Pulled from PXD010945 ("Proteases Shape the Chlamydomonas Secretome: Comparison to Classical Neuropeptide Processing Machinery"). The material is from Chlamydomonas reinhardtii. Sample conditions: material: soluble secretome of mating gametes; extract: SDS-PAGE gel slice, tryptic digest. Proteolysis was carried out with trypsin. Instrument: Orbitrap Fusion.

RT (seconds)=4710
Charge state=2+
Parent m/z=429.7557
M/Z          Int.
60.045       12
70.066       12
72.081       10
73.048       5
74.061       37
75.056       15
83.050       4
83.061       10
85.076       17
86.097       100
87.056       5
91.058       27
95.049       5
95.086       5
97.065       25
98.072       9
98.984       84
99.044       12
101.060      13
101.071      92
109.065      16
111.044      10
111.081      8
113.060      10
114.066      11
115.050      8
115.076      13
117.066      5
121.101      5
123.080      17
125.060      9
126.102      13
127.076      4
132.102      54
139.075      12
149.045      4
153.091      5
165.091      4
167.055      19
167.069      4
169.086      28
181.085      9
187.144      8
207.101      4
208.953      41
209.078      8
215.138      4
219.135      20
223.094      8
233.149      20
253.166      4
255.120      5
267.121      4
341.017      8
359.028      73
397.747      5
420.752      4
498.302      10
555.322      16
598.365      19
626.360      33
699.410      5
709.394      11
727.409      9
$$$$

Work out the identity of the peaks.
immonium L/I = 86.097 | y1 = 132.102 | immonium T = 74.061 | b6 = 626.360 | y2 = 233.149 | a6 = 598.365 | b5 = 555.322 | b7-H2O = 709.394 | b4 = 498.302 | b7 = 727.409 | a7 = 699.410 | y2-H2O = 215.138 | b2-NH3 = 253.166 | parent-H2O(2+) = 420.752

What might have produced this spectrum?
LRLDGATL (confidence 0.98)

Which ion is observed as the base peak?
The annotation at m/z 86.097 is immonium L/I, which stands for the immonium ion of leucine or isoleucine.